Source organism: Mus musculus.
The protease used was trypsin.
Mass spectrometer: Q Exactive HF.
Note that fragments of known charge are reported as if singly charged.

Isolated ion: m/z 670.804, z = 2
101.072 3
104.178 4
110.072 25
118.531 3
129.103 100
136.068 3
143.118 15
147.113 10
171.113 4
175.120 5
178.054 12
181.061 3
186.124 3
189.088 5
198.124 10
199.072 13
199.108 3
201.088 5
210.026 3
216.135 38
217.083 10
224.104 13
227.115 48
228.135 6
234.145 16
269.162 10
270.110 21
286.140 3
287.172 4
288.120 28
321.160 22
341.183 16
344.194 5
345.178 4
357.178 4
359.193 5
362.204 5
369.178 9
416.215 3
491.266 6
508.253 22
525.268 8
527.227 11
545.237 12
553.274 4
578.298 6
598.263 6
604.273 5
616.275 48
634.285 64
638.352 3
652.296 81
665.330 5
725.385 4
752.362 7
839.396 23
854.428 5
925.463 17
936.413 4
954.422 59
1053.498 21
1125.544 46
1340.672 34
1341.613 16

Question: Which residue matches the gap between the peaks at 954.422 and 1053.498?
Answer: Here the gap is 99.076, a match for valine (V) with its residue mass of 99.068.

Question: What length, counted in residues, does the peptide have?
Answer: Length: 13 residues.

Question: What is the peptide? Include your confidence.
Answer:
#1 ESAVDSSSSGLC(+71.04)K [very likely, 90%]

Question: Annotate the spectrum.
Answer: y1-H2O (129.103), y1 (147.113), a2 (189.088), b2-H2O (199.072), b2 (217.083), b3-H2O (270.110), int AVD (286.140), b3 (288.120), y2 (321.160), int SSGL (345.178), b4-H2O (369.178), y4 (491.266), y5 (578.298), y6 (665.330), y7 (752.362), y8 (839.396), y9-H2O (936.413), y9 (954.422), y10 (1053.498)